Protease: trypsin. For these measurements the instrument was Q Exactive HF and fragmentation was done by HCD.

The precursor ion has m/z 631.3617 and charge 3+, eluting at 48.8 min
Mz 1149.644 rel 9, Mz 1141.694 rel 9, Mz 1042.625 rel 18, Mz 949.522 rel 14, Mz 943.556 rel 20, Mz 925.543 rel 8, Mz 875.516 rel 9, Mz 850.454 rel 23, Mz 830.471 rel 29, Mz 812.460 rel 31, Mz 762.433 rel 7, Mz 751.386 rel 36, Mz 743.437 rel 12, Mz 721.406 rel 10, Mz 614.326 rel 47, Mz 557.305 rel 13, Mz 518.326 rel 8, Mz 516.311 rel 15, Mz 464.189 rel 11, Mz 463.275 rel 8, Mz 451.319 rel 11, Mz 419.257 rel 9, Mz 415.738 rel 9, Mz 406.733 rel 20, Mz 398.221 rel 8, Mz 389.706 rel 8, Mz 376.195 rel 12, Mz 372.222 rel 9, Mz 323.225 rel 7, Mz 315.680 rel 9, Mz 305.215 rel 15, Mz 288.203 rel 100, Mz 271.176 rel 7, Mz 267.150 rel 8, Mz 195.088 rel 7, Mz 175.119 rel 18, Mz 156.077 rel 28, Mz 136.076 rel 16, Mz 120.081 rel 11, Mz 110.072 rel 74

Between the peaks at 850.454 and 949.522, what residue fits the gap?
The peaks are 99.068 apart, matching valine (V) with residue mass 99.068.

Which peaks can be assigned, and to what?
y1 at 175.119, y2 at 288.203, y5 at 557.305, y6 at 614.326, y7 at 751.386, y7^2 at 376.195, y8 at 850.454, y9 at 949.522, y11 at 1149.644, b2 at 516.311, b4 at 743.437, b5 at 830.471, b6 at 943.556, b7 at 1042.625, b8 at 1141.694, y2-NH3 at 271.176, b5-H2O at 812.460, b6-H2O at 925.543, internal HG at 195.088, imm H at 110.072, intact tag at 305.215

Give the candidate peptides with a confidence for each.
(+304.21)-PNNLSLVVHGPGDLR
Estimated probability: 0.99
Other candidates: nothing close

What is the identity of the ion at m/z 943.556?
At m/z 943.556: b6, corresponding to the first 6 residues (PNNLSL), charge 1+.

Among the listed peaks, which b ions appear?
b2, b4, b5, b6, b7 and b8.

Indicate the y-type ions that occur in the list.
y1, y2, y5, y6, y7, y8, y9 and y11.